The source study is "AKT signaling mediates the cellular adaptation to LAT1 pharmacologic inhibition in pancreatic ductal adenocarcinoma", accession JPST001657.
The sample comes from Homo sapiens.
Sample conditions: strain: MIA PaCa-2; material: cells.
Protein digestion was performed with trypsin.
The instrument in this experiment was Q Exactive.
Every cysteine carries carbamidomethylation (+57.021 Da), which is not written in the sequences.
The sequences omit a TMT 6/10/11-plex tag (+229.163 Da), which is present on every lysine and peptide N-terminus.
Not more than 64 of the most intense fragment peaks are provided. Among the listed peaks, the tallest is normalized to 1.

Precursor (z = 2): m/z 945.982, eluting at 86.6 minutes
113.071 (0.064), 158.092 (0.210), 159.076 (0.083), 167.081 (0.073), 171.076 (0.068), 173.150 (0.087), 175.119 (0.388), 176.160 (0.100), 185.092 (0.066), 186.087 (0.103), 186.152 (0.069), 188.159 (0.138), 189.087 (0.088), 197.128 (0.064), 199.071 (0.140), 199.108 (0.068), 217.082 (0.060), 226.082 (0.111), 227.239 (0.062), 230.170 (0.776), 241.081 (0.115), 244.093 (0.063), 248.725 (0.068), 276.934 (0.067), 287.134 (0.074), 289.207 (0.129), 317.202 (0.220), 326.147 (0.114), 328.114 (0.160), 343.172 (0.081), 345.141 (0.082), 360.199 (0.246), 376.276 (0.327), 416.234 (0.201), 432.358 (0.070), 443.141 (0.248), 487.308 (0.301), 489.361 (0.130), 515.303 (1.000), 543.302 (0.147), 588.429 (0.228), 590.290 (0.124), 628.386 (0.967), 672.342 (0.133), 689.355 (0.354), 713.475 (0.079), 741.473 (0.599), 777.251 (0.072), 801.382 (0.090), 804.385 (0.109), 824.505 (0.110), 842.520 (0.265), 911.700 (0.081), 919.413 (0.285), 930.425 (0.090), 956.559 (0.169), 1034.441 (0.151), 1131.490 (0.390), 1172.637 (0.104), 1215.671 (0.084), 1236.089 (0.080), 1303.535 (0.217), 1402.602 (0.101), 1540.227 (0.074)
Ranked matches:
1) SPEEEEEEDVLK - 0.99
Modified residues: only the fixed ones
Formula: C75[13C]8H133N15[15N]2O32
Calculated mass: 1889.9512 Da
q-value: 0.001
Protein: Cell cycle regulator of non-homologous end joining (CYREN, Q9BWK5)
Order not fixed by the main ion series: P2-E3, E7-D9
What each peak is: 376.28 -> y1 | 489.36 -> y2 | 588.43 -> y3 | 317.20 -> b1 | 543.30 -> b3 | 672.34 -> b4 | 801.38 -> b5 | 930.43 -> b6 | 1303.54 -> b9 | 1402.60 -> b10 | 289.21 -> a1 | 515.30 -> a3 | 230.17 -> cleaved tag